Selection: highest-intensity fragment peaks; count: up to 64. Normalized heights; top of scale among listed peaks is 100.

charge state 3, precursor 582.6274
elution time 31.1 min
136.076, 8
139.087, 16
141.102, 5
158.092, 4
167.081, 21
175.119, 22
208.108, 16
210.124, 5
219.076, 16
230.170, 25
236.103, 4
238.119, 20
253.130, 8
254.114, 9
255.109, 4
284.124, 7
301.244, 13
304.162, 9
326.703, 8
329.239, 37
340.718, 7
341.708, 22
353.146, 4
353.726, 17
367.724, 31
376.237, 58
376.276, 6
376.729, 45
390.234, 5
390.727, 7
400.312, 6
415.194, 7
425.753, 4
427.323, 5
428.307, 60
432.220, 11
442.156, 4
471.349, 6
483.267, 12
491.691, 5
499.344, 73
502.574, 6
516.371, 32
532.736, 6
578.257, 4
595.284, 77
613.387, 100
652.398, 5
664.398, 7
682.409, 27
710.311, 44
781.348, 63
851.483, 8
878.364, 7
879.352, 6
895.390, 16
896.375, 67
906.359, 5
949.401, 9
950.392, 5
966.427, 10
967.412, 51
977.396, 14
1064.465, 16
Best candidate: no confident match
Measured neutral mass: 1744.860 Da

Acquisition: Sample origin: Mus musculus. Experimental condition: strain: C57BL/6J; material: quadriceps muscle; extract: TiO2 phosphopeptide enrichment (acetyl-lysine flow-through); sex: male; mixed groups: young, aged, aged + Corylin, pooled reference. The protein sample was treated with trypsin for digestion. MS instrument: Orbitrap Fusion Lumos.